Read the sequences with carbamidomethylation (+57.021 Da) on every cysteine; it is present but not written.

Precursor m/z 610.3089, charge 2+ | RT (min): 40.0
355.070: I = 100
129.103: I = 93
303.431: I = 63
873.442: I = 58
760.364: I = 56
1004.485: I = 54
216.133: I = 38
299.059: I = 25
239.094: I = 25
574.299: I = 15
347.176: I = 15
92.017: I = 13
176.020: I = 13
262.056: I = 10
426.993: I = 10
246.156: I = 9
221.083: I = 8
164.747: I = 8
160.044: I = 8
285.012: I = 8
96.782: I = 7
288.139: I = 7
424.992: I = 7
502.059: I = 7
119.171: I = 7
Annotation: y2+ 246.156, y5+ 574.299, y7+ 760.364, y8+ 873.442, y9+ 1004.485, b2+ 216.133, b3+ 347.176
Possible sequences:
1) SKMLADQAEAR - confident
Calculated mass: 1218.6027 Da | Share of listed intensity explained: 37% | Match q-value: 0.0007

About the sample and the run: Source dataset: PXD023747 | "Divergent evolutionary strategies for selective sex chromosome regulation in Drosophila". Derived from Drosophila virilis. Sample details: treatment: FLAG pull-down of MSL2vir-FLAG; extract: anti-FLAG affinity purification, on-bead tryptic digest. Protein cleavage by trypsin. Tandem mass spectra were obtained on Q Exactive HF by means of HCD fragmentation.